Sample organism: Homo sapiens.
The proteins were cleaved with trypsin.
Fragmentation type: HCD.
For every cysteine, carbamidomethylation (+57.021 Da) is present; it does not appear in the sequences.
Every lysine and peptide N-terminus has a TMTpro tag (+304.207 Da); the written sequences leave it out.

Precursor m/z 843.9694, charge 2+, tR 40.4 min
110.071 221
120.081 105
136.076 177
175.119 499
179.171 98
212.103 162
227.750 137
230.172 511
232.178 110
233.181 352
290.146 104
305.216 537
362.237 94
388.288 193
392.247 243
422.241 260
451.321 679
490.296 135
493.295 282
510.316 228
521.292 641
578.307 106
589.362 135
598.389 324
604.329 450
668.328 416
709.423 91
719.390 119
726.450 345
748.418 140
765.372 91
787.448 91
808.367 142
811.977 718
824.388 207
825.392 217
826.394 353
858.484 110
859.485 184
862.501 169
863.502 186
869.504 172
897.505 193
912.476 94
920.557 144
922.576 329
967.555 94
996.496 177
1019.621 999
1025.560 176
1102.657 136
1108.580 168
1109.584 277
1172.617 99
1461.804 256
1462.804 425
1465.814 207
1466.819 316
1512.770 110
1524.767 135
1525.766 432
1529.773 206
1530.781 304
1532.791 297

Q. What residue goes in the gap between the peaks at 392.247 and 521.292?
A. The gap equals 129.045 and corresponds to glutamate (E), which has a residue mass of 129.043.

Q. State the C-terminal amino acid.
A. Lysine (K)

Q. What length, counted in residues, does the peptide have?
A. It has 9 residues.

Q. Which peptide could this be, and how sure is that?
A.
1) SEM(+15.99)PPVQFK	0.99

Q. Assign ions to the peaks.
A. 120.081: F immonium, 305.216: whole tag, 392.247: b1+, 422.241: internal PPVQ, 451.321: y1+, 493.295: a2+, 510.316: y6++, 521.292: b2+, 598.389: y2+, 604.329: b3-CH4SO+, 668.328: b3+, 709.423: y3-NH3+, 726.450: y3+, 765.372: b4+, 811.977: parent-CH4SO++, 897.505: b6-CH4SO+, 922.576: y5+, 1019.621: y6+, 1025.560: b7-CH4SO+, 1102.657: y7-CH4SO+